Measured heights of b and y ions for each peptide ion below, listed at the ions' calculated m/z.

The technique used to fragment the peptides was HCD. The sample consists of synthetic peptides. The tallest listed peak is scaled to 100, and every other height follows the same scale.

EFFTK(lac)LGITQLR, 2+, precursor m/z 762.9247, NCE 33
175.1190	13	y1
277.1183	19	b2
288.2030	7	y2
416.2616	6	y3
424.1867	5	b3
500.8111	2	y8++
517.3093	20	y4
525.2344	2	b4
630.3933	11	y5
687.4148	100	y6
725.3505	1	b5
800.4988	75	y7
838.4345	3	b6
1000.6149	33	y8
1101.6626	37	y9
1248.7311	17	y10

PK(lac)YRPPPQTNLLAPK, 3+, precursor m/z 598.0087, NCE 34
147.1128	24	y1
244.1656	100	y2
271.1891	2	y5++
298.1761	15	b2
309.1739	6	b4++
315.2027	21	y3
357.7003	11	b5++
406.2267	8	b6++
428.2867	3	y4
454.7531	5	b7++
461.2395	2	b3
518.7823	17	b8++
539.8164	2	y10++
541.3708	2	y5
569.3062	16	b9++
588.3428	4	y11++
617.3406	21	b4
626.3276	83	b10++
655.4138	2	y6
682.8697	54	b11++
714.3933	2	b5
739.4117	12	b12++
747.9250	20	y13++
756.4614	6	y7
774.9303	5	b13++
811.4461	2	b6
847.9830	15	y14++
884.5200	3	y8
981.5728	7	y9
1036.5575	7	b8
1137.6051	3	b9
1175.6783	4	y11
1251.6481	13	b10
1364.7321	5	b11

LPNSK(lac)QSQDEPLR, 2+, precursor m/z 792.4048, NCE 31
175.1190	28	y1
211.1441	26	b2
288.2030	4	y2
325.1870	14	b3
385.2558	60	y3
412.2191	13	b4
478.2458	1	b8++
486.7409	1	y8++
514.2984	48	y4
586.7990	2	y9++
600.2806	1	b10++
612.3351	11	b5
629.3253	18	y5
630.3149	9	y10++
687.3364	2	y11++
705.3490	2	b12++
735.8628	100	y12++
740.3937	12	b6
757.3839	14	y6
827.4258	5	b7
844.4159	56	y7
972.4745	48	y8
1070.5112	9	b9
1172.5906	20	y9
1199.5538	3	b10
1259.6227	30	y10
1296.6067	1	b11
1373.6655	29	y11
1409.6907	1	b12
1470.7183	4	y12

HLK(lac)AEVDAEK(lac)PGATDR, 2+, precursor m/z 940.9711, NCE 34
175.1190	36	y1
251.1503	100	b2
451.2664	31	b3
519.2521	6	y5
522.3035	17	b4
616.3049	55	y6
651.3461	25	b5
750.4145	10	b6
816.4210	28	y7
865.4414	14	b7
945.4636	15	y8
1016.5007	49	y9
1065.5211	10	b9
1131.5277	39	y10
1230.5961	21	y11
1265.6372	11	b10
1359.6387	19	y12
1430.6758	69	y13
1630.7919	95	y14
1743.8760	20	y15

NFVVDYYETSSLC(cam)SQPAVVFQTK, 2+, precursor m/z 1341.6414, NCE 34
147.1128	6	y1
248.1605	25	y2
262.1186	76	b2
361.1870	100	b3
376.2191	19	y3
460.2554	13	b4
523.2875	69	y4
575.2824	7	b5
622.3559	56	y5
721.4243	16	y6
738.3457	7	b6
792.4614	5	y7
889.5142	86	y8
901.4091	5	b7
1017.5728	4	y9
1104.6047	11	y10
1264.6354	11	y11
1377.7195	5	y12
1464.7516	6	y13
1551.7836	7	y14
1652.8312	6	y15

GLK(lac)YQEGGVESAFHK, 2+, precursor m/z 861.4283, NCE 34
147.1128	26	y1
171.1128	12	b2
284.1717	16	y2
371.2289	100	b3
431.2401	16	y3
589.3093	22	y5
874.4418	17	y8
931.4632	45	y9
1060.5059	42	y10
1188.5643	15	y11
1351.6277	61	y12